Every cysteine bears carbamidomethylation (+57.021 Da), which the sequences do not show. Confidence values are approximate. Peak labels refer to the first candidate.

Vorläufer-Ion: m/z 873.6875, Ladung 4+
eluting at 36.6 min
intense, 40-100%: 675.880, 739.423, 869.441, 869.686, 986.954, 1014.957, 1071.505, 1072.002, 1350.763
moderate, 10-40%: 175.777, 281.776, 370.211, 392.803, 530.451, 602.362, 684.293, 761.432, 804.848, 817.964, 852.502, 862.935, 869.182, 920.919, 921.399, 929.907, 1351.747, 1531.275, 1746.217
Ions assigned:
- 602.362: y(5)
- 739.423: y(6)
- 370.211: y(6)++
- 852.502: y(7)
- 1350.763: y(13)
- 675.880: y(13)++
- 804.848: b(13)++
- 929.907: b(15)++
- 1014.957: b(17)++
- 1071.505: b(18)++
- 921.399: b(15)-NH3++
- 869.182: parent-H2O++++
- 869.441: parent-NH3++++
- 869.686: parent-NH3++++ 13C
- 1072.002: b(18)++ 13C
Sequences that fit:
- VGTFCFNHHEHLESYLGIPASGSVIHTLNVR, probability 0.60
- something unlisted, probability 0.40

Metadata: Organism(s): Ferrimicrobium acidiphilum DSM 19497. The sample: strain: DSM 19497; material: cells. For digestion, trypsin was used. How were the spectra acquired? On Orbitrap Fusion, using HCD.